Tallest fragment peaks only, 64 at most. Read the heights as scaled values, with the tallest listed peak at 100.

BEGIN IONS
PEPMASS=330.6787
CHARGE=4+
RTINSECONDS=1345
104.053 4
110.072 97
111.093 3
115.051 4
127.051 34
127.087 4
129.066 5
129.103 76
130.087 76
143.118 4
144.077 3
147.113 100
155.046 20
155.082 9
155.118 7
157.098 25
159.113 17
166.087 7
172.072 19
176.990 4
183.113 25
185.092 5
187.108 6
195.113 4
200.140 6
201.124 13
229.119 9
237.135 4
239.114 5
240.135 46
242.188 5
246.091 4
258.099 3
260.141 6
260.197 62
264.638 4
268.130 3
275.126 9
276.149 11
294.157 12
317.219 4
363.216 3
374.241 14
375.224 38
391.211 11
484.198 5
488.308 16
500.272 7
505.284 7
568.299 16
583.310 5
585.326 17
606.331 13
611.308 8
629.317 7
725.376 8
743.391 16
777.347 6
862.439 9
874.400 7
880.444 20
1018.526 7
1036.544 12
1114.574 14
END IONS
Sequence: VSPGVHHTMGGIK (confidence 99%)
Modified residues: none
Elemental formula: C57H94N18O16S
Theoretical neutral mass: 1318.6816 Da
Matched intensity: 63%
Bonds covered: 10 of 12
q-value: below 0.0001
Observed mass: 1318.686 Da
Explained peaks: 147.113 y1 +K, 260.197 y2 +I, 317.219 y3 +G, 159.113 y3^2+, 374.241 y4 +G, 505.284 y5 +M, 606.331 y6 +T, 743.391 y7 +H, 880.444 y8 +H, 294.157 y8^3+, 1036.544 y10 +GV, 187.108 b2 +VS, 129.103 y1-18, 130.087 y1-17, 242.188 y2-18, 725.376 y7-18, 862.439 y8-18, 1018.526 y10-18, 115.051 GG internal, 127.087 PG-28 internal, 155.082 PG internal, 157.098 GV internal, 185.092 SP internal, 237.135 VH internal, 239.114 HT internal, 246.091 MGG internal, 275.126 HH internal, 391.211 PGVH internal, 629.317 PGVHHT internal, 104.053 Imm-M, 110.072 Imm-H

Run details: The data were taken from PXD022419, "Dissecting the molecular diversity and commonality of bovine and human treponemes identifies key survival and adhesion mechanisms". The sample: material: cell pellet. Protein digestion was performed with trypsin. MS/MS acquired on Q Exactive.